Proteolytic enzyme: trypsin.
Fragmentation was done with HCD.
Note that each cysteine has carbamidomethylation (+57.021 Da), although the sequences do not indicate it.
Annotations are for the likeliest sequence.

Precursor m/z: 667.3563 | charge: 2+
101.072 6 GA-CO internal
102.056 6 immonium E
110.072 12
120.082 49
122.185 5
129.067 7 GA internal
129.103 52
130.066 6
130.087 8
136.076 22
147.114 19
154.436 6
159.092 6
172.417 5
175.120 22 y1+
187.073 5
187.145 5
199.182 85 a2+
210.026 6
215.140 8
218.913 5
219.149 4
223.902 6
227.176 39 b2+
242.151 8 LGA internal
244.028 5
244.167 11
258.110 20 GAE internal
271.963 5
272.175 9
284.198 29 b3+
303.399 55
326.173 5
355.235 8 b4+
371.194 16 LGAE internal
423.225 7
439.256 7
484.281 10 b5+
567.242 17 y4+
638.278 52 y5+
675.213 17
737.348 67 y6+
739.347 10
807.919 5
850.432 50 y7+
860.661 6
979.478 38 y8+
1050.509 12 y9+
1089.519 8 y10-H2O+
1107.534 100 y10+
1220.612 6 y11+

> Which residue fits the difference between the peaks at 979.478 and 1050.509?
The interval measures 71.031 and matches alanine (A), residue mass 71.037.

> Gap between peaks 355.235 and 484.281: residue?
The difference is 129.046, which corresponds to glutamate (E), residue mass 129.043.

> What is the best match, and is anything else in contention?
LLGAEIVACMTR
Match confidence: 99%

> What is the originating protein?
RE70135p1 (CG8607-RA, G2J633), residues 79 to 90 (not unique: other genes encoding it, 2).

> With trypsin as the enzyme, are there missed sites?
Missed sites: 0.

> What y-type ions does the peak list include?
y1, y4, y5, y6, y7, y8, y9, y10 and y11.

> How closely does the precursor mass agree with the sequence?
By calculation the m/z is 667.3520, which means an error of +6.5 ppm.